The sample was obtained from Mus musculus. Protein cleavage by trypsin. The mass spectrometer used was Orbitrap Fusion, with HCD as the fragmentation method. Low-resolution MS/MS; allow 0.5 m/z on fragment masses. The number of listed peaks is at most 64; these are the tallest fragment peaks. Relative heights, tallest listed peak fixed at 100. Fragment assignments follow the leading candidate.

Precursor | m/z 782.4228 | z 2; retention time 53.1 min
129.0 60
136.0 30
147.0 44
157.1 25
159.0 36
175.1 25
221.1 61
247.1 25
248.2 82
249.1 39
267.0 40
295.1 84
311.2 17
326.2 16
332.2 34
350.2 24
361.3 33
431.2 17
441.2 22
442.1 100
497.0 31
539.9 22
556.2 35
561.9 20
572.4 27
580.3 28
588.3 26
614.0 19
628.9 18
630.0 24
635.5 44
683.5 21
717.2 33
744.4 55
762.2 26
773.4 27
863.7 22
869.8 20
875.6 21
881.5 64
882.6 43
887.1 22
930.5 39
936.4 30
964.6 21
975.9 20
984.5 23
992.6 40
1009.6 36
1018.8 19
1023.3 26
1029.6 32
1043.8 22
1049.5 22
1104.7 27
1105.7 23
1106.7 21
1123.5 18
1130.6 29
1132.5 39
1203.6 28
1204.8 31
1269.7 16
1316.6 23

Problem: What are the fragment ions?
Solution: 147.0 y1 +K, 248.2 y2 +T, 361.3 y3 +I, 588.3 y6 +AGV, 744.4 y8 +GV, 881.5 y9 +H, 441.2 y9^2, 1009.6 y10 +Q, 561.9 y11^2 +I, 1269.7 y12 +F, 635.5 y12^2, 717.2 y13^2 +Y, 295.1 b2 +MY, 442.1 b3 +F, 1203.6 b11, 1316.6 b12 +I, 267.0 a2, 1104.7 y11-H2O or b10, 773.4 prec-H2O^2, 136.0 Y immonium, 882.6 y9 isotope

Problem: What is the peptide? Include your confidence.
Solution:
- MYFIQHGVAGVITK (99%)

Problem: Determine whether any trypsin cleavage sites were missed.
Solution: Zero.

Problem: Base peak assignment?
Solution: What appears at m/z 442.1 is b3, namely the first 3 residues (MYF), charge 1+.

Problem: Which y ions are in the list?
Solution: y1, y2, y3, y6, y8, y9, y10, y11, y12 and y13.